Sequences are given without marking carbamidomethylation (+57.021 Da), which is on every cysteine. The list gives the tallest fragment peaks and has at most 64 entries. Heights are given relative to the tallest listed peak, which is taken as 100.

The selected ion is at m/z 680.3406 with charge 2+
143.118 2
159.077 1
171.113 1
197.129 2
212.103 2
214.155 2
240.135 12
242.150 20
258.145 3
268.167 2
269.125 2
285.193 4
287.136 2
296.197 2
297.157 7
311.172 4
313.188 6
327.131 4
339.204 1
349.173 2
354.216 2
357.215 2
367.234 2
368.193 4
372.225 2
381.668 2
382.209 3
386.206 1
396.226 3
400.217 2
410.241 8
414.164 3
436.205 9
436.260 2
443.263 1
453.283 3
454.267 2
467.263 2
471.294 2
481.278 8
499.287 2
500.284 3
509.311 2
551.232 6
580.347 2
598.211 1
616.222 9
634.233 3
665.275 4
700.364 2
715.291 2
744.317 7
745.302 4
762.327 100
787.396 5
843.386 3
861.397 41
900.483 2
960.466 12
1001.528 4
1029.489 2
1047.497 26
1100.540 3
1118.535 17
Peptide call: AGIASVVPNDSSDK
Est. probability: 99%
Theoretical neutral mass: 1358.6678 Da
Mass error: -0.8 ppm
Explained intensity: 80%
Source protein: Outer membrane protein W (ompW, P17266)
Location: 31-44
Measured neutral mass: 1358.667 Da
Stretches of unproven order: A1-I3, S12-K14
Ions assigned: 143.118 -> int. GI-CO; 171.113 -> int. GI; 197.129 -> int. VP; 212.103 -> int. PN; 214.155 -> a3; 242.150 -> b3; 285.193 -> a4; 296.197 -> int. VVP; 311.172 -> int. VPN; 313.188 -> b4; 327.131 -> int. PND; 349.173 -> y3; 372.225 -> a5; 381.668 -> y7++; 382.209 -> b5-H2O; 400.217 -> b5; 410.241 -> int. VVPN; 414.164 -> int. PNDS; 436.205 -> y4; 471.294 -> a6; 481.278 -> b6-H2O; 499.287 -> b6; 551.232 -> y5; 580.347 -> b7-H2O; 616.222 -> int. PNDSSD; 665.275 -> y6; 744.317 -> y7-H2O; 745.302 -> y7-NH3; 762.327 -> y7; 843.386 -> y8-H2O; 861.397 -> y8; 960.466 -> y9; 1029.489 -> y10-H2O; 1047.497 -> y10; 1118.535 -> y11
Probable co-eluting peptide: GTVVTISAEGPQAK (2+), giving 159.077 -> b2; 258.145 -> b3; 357.215 -> b4; 443.263 -> y4; 500.284 -> y5; 700.364 -> y7; 787.396 -> y8; 900.483 -> y9; 1001.528 -> y10

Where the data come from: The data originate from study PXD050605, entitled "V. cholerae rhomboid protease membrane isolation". The sample material stems from Vibrio cholerae O1 biovar El Tor str. N16961. Membrane fractions of Vibrio cholerae wild type, a glpG deletion mutant and an rssP insertion mutant were compared by label-free proteomics. The aim was to find proteins that need the rhomboid proteases GlpG or RssP for membrane localization. Experimental condition: strain: N16961; material: membrane fraction; fraction: gel band 10. Digest: trypsin. The mass spectrometer used for acquisition was Orbitrap Fusion Lumos.